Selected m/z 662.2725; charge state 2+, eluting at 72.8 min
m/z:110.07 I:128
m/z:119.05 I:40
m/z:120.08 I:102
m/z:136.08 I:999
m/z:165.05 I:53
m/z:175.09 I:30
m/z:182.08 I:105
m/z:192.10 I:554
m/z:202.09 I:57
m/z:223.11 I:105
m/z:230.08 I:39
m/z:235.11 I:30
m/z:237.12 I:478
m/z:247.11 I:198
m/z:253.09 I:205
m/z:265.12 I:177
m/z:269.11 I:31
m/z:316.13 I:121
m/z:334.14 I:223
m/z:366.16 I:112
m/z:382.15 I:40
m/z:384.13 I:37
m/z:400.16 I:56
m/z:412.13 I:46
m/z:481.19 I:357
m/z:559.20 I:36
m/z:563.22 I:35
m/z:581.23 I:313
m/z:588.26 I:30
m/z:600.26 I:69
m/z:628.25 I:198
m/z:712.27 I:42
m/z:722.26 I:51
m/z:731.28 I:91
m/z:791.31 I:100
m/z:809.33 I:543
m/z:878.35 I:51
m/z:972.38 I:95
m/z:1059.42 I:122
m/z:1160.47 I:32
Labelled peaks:
  182.08 y1
  581.23 y4
  712.27 y5
  809.33 y6
  972.38 y7
  1059.42 y8
  1160.47 y9
  265.12 b2
  563.22 y4-H2O
  791.31 y6-H2O
  247.11 b2-H2O
  334.14 b3-H2O
  237.12 a2
  253.09 HD internal
  269.11 MH internal
  366.16 PMH internal
  384.13 MHD internal
  400.16 HDF internal
  481.19 PMHD internal
  628.25 PMHDF internal
  120.08 immonium F
  136.08 immonium Y
Leading candidate: YTSYPMHDFY
Reliability: high
Molecular formula: C63H78N12O18S
Theoretical neutral mass: 1322.5278 Da
Explained intensity: 74%
Order not shown by the fragments: H7-F9

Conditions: The material is from Homo sapiens. The sample: extract: MHC class I immunoprecipitated peptides. Proteolytic digestion was not part of the sample preparation. Instrument = orbitrap.